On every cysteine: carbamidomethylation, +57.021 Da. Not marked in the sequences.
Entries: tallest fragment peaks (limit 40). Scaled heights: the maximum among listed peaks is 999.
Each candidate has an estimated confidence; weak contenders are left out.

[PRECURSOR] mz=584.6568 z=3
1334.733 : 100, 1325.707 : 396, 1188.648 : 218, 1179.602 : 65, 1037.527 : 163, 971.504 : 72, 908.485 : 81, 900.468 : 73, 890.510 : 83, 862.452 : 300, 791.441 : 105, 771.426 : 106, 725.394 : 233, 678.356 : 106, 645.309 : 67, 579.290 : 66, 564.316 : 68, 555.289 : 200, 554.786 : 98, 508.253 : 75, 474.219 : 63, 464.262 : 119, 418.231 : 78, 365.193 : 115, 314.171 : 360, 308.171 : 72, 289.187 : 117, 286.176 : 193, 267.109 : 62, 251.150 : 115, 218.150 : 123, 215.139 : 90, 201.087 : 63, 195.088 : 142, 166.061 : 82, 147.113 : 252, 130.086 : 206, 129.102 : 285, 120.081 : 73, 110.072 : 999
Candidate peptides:
* (fo)-TALIHGGLVHGLHEAAK 0.85
PTMs: formylation on the N-terminus
Monoisotopic mass: 1750.9479 Da
Bond coverage: 13 of 16
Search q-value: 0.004
Fragment ions:
1334.733 : 100 b13, 1325.707 : 396 y13, 1188.648 : 218 y12, 1179.602 : 65 unassigned, 1037.527 : 163 unassigned, 971.504 : 72 unassigned, 908.485 : 81 unassigned, 900.468 : 73 unassigned, 890.510 : 83 b9, 862.452 : 300 y8, 791.441 : 105 b8, 771.426 : 106 unassigned, 725.394 : 233 y7, 678.356 : 106 b7, 645.309 : 67 unassigned, 579.290 : 66 unassigned, 564.316 : 68 b5, 555.289 : 200 y5, 554.786 : 98 unassigned, 508.253 : 75 unassigned, 474.219 : 63 unassigned, 464.262 : 119 unassigned, 418.231 : 78 y4, 365.193 : 115 internal IHGG, 314.171 : 360 b3, 308.171 : 72 internal IHG, 289.187 : 117 y3, 286.176 : 193 a3, 267.109 : 62 internal HE, 251.150 : 115 internal IH, 218.150 : 123 y2, 215.139 : 90 unassigned, 201.087 : 63 b2, 195.088 : 142 internal HG, 166.061 : 82 unassigned, 147.113 : 252 y1, 130.086 : 206 y1-NH3, 129.102 : 285 y1-H2O, 120.081 : 73 unassigned, 110.072 : 999 imm(H)

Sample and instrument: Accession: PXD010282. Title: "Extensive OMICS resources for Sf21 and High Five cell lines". Organisms in this study: Spodoptera frugiperda and Trichoplusia ni. Recorded for this sample: strain: Sf21; material: cells; extract: tryptic peptides, high pH reversed-phase prefractionated; method: MaxQuant Andromeda peak list, HCD FTMS. Proteins were subjected to digestion with trypsin. Charge deconvolution was applied to those fragments whose charge was readable.